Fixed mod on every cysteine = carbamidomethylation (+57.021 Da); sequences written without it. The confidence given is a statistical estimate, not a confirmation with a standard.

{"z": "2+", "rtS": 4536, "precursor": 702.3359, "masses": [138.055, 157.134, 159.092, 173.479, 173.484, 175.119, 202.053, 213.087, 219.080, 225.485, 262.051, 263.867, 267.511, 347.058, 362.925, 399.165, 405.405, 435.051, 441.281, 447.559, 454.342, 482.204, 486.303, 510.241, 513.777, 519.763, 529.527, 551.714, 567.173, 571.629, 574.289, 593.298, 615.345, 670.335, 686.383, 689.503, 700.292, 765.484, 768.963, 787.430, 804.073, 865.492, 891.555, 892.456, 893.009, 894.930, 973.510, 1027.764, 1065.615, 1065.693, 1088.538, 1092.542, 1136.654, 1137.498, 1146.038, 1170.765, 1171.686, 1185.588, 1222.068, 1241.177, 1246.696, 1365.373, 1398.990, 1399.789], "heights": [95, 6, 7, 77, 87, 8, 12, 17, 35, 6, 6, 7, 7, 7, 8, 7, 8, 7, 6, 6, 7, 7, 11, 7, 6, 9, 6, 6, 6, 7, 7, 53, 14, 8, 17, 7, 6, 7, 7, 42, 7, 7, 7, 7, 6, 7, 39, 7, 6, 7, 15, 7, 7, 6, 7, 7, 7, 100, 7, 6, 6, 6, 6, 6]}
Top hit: AM(+15.99)PDWTAETPLR - almost certain, 99%
Modified residues: oxidation on M2; Theoretical neutral mass: 1402.6551 Da; Mass error: +1.5 ppm; Bonds covered: 8 of 11; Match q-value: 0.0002; Taxon: Chlamydomonas reinhardtii; Neutral mass: 1402.657 Da
Fragment assignments: 1185.59 = y10, 593.30 = y10²⁺, 787.43 = y7, 973.51 = y8, 219.08 = b2, 686.38 = y6, 1088.54 = y9, 615.35 = y5, 486.30 = y4, 175.12 = y1, 670.34 = precursor-CH4SO²⁺, 159.09 = imm W, 399.17 = internal PDW, 700.29 = internal PDWTAE

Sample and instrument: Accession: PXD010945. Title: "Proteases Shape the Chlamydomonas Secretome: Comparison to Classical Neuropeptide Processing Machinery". Origin (species): Chlamydomonas reinhardtii. Sample details: material: soluble secretome of mating gametes; extract: SDS-PAGE gel slice, tryptic digest. enzyme=trypsin. Measured on Orbitrap Fusion (HCD).